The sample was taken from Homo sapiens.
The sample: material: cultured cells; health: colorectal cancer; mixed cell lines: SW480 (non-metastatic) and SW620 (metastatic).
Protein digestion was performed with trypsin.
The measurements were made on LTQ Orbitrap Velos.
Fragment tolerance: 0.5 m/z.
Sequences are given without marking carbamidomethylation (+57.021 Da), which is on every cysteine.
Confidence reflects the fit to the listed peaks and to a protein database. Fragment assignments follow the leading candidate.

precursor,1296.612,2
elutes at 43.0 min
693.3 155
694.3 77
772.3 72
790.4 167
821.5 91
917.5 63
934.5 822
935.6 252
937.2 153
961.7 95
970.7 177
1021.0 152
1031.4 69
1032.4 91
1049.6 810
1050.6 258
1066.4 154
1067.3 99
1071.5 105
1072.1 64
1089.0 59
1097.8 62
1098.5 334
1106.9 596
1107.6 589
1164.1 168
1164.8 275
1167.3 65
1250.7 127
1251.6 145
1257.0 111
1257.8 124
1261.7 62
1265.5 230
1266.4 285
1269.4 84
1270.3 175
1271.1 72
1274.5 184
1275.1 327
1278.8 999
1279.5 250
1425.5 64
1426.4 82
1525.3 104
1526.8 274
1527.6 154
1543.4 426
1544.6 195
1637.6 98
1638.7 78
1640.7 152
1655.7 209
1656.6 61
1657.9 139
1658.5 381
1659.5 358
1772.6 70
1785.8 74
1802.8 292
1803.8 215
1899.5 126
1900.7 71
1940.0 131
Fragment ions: 934.5 y7; 1049.6 y8; 1106.9 y18++; 1543.4 b13; 1658.5 b14; 1659.5 b14 isotope; 1802.8 y14; 1164.8 y9 or y19++; 1526.8 y12; 1050.6 y8 isotope; 935.6 y7 isotope; 1803.8 y14 isotope; 1655.7 y13; 970.7 y15++; 790.4 b7; 693.3 y5; 1066.4 b9; 1527.6 y12 isotope; 937.2 b8; 1021.0 y16++; 1640.7 b14-H2O; 1940.0 y15; 1899.5 b16; 1071.5 y17++; 1067.3 b9 isotope; 1637.6 y13-H2O; 821.5 y6; 1032.4 y8-NH3; 694.3 y5 isotope; 1785.8 y14-NH3; 772.3 b7-H2O; 1031.4 y8-H2O; 1167.3 b10; 1425.5 y11; 917.5 y7-NH3; 1656.6 y13 isotope
Candidate: TYDATTHFETTCDDIKNIYKR
Confidence in the match: 99%
Calculated monoisotopic mass: 2591.1962 Da | Bonds covered: 12 of 20 | Source protein: Rab GDP dissociation inhibitor beta (GDI2, P50395) | Residues: 403-423 | Species: Homo sapiens | Neutral mass: 2591.209 Da | Residues whose order the peaks leave open: T1-D3, T11-D13, N17-R21